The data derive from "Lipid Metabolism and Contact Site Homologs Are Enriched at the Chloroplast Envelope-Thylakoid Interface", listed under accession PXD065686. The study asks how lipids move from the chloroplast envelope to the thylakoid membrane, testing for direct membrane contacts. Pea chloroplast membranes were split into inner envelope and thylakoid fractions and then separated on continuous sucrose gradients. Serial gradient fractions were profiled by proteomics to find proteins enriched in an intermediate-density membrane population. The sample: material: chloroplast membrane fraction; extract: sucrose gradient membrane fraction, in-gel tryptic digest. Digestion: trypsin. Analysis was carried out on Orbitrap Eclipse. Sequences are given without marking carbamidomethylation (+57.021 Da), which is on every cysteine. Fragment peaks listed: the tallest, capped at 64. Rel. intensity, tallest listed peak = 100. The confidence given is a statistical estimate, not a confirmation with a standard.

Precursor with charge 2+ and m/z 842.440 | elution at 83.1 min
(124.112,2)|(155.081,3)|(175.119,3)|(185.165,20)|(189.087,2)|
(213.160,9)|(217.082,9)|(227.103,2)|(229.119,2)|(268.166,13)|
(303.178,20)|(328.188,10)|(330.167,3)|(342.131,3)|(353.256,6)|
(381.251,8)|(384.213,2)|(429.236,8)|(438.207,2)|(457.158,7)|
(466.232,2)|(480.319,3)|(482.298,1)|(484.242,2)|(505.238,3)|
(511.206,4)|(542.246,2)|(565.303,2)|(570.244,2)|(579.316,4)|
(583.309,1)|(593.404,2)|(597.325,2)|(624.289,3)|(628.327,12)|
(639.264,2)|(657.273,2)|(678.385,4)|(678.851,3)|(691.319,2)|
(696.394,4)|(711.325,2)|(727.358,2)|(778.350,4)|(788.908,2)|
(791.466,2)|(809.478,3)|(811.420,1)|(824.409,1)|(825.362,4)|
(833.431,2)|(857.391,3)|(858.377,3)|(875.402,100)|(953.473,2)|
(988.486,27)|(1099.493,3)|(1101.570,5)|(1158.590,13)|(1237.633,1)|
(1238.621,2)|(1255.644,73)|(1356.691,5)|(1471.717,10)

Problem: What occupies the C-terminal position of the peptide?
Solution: Arginine (R)

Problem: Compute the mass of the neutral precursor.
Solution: Computed: 1682.865 Da. Method: (m/z − 1.00728) × 2.

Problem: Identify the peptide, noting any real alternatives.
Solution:
#1 VIDTPGLLPSWSDQR (confidence 0.99)

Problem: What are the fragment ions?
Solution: 175.12: y_1, 303.18: y_2, 505.24: y_4, 691.32: y_5, 778.35: y_6, 875.40: y_7, 438.21: y_7^2, 988.49: y_8, 1101.57: y_9, 1158.59: y_10, 1255.64: y_11, 628.33: y_11^2, 1356.69: y_12, 678.85: y_12^2, 1471.72: y_13, 213.16: b_2, 328.19: b_3, 429.24: b_4, 583.31: b_6, 696.39: b_7, 809.48: b_8, 857.39: y_7-H2O, 858.38: y_7-NH3, 1237.63: y_11-H2O, 1238.62: y_11-NH3, 727.36: y_13-H2O^2, 565.30: b_6-H2O, 678.39: b_7-H2O, 791.47: b_8-H2O, 185.17: a_2, 833.43: precursor-H2O^2, 155.08: int. PG, 189.09: int. DT-CO, 217.08: int. DT, 229.12: int. ID, 268.17: int. PGL, 330.17: int. IDT, 381.25: int. PGLL

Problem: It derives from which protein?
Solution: AIG1-type G domain-containing protein (KIW84_050071, A0A9D4WKN5, Pisum sativum), residues 583 to 597; it is shared, with other genes numbering 1.

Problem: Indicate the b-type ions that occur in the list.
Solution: b2, b3, b4, b6, b7 and b8.

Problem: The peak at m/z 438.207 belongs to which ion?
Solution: Peak at m/z 438.207, assigned y_7^2: the last 7 residues (PSWSDQR), charge 2+.

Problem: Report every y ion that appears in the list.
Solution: y1, y2, y4, y5, y6, y7, y8, y9, y10, y11, y12 and y13.